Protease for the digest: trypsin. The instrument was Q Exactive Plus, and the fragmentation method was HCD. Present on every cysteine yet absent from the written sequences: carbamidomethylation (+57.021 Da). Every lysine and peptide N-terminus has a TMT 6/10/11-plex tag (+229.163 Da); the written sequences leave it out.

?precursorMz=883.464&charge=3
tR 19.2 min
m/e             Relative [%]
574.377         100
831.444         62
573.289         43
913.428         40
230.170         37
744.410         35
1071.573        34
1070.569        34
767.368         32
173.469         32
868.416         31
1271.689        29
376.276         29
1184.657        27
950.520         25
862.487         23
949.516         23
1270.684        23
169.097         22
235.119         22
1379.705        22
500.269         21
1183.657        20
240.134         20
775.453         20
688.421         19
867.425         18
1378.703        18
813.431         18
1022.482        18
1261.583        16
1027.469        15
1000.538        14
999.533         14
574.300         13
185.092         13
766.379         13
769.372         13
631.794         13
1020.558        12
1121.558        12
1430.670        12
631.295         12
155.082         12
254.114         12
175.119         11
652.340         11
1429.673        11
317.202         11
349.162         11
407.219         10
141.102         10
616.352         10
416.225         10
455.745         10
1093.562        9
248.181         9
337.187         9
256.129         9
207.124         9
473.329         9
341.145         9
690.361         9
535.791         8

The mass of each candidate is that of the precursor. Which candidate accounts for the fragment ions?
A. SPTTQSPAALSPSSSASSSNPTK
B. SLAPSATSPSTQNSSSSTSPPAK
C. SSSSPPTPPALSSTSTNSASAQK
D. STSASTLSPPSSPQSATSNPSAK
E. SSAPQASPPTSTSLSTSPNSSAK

The answer is A.

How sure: high, 99%
What each peak is: 376.276 (y1 +K), 574.377 (y3 +PT), 688.421 (y4 +N), 775.453 (y5 +S), 862.487 (y6 +S), 949.516 (y7 +S), 1020.558 (y8 +A), 1378.703 (y12), 317.202 (b1 +S), 616.352 (b4 +PTT), 744.410 (b5 +Q), 831.444 (b6 +S), 999.533 (b8 +PA), 1070.569 (b9 +A), 1183.657 (b10 +L), 1270.684 (b11 +S), 813.431 (b6-H2O), 240.134 (int. PAA), 256.129 (int. SPA), 230.170 (tag ion), 950.520 (y7 M+1), 1000.538 (b8 M+1), 1071.573 (b9 M+1), 1184.657 (b10 M+1), 1271.689 (b11 M+1), 1379.705 (y12 M+1)